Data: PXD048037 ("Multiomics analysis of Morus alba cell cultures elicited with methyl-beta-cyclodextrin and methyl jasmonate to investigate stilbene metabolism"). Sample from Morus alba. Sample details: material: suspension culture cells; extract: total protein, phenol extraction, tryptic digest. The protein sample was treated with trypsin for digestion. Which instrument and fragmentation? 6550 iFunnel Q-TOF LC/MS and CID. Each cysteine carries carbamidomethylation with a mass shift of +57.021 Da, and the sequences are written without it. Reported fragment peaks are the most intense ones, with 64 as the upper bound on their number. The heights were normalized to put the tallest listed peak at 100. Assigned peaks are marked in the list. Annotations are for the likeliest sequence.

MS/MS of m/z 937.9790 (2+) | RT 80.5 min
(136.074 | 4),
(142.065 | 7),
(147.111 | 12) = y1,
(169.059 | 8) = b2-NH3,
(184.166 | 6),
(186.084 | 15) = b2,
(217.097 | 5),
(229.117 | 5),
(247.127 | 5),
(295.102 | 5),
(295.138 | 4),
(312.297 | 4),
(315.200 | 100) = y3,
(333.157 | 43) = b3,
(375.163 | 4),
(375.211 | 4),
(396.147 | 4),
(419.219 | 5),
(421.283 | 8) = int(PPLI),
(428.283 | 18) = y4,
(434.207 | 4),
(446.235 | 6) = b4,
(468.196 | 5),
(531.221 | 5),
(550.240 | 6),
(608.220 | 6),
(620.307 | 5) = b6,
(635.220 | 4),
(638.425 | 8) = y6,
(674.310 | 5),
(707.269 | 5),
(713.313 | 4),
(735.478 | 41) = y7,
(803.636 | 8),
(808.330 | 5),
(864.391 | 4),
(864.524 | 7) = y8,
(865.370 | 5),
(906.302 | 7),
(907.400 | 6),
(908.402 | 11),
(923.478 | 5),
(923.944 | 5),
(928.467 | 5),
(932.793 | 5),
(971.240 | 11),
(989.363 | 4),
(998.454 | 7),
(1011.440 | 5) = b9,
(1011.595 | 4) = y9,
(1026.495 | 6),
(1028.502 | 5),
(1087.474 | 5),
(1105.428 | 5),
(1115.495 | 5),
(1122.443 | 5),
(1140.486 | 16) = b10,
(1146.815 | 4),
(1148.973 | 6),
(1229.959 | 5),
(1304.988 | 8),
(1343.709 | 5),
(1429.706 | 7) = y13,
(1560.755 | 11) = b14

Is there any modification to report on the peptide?
No, nothing to report.

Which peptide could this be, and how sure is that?
ANFLSSEDFEPPLIPAK [0.99]